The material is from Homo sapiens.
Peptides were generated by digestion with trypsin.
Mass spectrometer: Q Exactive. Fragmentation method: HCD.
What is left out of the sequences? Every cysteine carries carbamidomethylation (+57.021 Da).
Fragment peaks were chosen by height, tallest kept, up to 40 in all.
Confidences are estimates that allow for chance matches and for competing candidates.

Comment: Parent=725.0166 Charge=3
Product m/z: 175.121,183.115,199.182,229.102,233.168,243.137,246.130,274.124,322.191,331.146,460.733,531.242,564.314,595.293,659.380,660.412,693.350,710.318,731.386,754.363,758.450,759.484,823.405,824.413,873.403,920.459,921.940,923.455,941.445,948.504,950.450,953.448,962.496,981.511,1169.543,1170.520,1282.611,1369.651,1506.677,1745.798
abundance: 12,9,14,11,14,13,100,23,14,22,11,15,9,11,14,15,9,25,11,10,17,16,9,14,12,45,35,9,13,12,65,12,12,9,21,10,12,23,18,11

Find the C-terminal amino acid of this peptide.
Arginine (R)

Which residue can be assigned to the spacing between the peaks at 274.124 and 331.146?
The gap is 57.022, which matches glycine (G), residue mass 57.021.

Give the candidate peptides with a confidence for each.
CLGPPAAHSLSEEMELEFR (99%)

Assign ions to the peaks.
[(175.121, "y1"), (243.137, "int EL"), (246.130, "a2"), (274.124, "b2"), (322.191, "y2"), (331.146, "b3"), (564.314, "y4"), (693.350, "y5"), (824.413, "y6"), (873.403, "y15²⁺"), (921.940, "y16²⁺"), (941.445, "y17-H2O²⁺"), (950.450, "y17²⁺"), (953.448, "y7"), (1169.543, "y9"), (1282.611, "y10"), (1369.651, "y11"), (1506.677, "y12"), (1745.798, "y15")]

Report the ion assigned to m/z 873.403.
At m/z 873.403 the ion is y15²⁺, which denotes the last 15 residues (PAAHSLSEEMELEFR), charge 2+.